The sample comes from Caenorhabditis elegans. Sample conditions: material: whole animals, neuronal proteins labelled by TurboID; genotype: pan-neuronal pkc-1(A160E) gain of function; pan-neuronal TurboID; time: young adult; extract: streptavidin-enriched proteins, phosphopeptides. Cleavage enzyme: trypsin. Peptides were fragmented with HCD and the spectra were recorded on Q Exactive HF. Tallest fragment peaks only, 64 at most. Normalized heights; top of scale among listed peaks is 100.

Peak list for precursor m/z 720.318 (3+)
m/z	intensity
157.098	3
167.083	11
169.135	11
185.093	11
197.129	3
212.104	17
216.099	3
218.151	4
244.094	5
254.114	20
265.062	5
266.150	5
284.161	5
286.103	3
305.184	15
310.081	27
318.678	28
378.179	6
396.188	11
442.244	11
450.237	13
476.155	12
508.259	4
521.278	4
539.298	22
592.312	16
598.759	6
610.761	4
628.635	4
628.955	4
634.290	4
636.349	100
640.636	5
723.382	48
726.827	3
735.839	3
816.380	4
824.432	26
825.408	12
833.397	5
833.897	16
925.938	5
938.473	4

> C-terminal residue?
Lysine [K].

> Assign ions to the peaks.
- y2, 218.151
- y3, 305.184
- y4, 442.244
- y5, 539.298
- y6, 636.349
- y6 2+, 318.678
- y7, 723.382
- y8, 824.432
- y9, 938.473
- y16 2+, 833.397
- b3, 310.081
- y14-NH3 2+, 726.827
- b3-H3PO4, 212.104
- b5-H3PO4, 396.188
- b5-H2O, 476.155
- b7-H3PO4, 592.312
- PS-CO internal, 157.098
- PS-H2O internal, 167.083
- PV-CO internal, 169.135
- PS internal, 185.093
- PV internal, 197.129
- NT internal, 216.099
- EN internal, 244.094
- S[Phospho]P internal, 265.062
- SPV-H2O internal, 266.150
- SPV internal, 284.161

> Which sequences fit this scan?
AAS[Phospho]PSPVSSENNNTSPPHSAK (confidence 95%)

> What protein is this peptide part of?
Putative glycerophosphocholine phosphodiesterase GPCPD1 homolog 2 (gpcp-2, Q10003), residues 736 to 756.